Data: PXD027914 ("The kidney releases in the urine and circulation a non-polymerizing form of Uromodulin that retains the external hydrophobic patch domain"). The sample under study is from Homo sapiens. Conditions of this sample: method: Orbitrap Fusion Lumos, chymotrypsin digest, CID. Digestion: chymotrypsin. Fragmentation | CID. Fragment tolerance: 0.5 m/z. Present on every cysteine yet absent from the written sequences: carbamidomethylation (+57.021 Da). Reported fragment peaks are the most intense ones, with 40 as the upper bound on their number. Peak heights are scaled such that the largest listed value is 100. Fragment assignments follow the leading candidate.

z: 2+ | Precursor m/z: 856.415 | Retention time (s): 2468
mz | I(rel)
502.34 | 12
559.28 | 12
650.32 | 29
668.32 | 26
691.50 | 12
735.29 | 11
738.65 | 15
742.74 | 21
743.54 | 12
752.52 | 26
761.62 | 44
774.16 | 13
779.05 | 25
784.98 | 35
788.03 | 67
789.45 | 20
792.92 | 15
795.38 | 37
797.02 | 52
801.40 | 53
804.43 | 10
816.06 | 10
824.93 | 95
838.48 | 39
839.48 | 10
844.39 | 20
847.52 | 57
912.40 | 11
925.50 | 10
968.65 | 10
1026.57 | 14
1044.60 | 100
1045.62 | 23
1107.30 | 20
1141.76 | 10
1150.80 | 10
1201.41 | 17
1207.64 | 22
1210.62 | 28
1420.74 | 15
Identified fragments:
502.34	y5
1044.60	y10
1207.64	y11 +Y
668.32	b6
1210.62	b11
1420.74	b13 +PL
761.62	b14(2+) +T
1026.57	y10-H2O
650.32	b6-H2O
797.02	b15(2+) or y15-H2O(2+)
847.52	precursor-H2O(2+)
1045.62	y10 isotope
Candidate sequences:
  TCTAAYPESKTPLTAT, 90%
Modifications: only the fixed ones | Monoisotopic mass: 1710.8135 Da | Share of listed intensity explained: 39% | Bond coverage: 5 of 15 | From protein: Immunoglobulin heavy constant alpha 1 (IGHA1, P01876) | Residues: 203-218 | Termini: one end was not made by the enzyme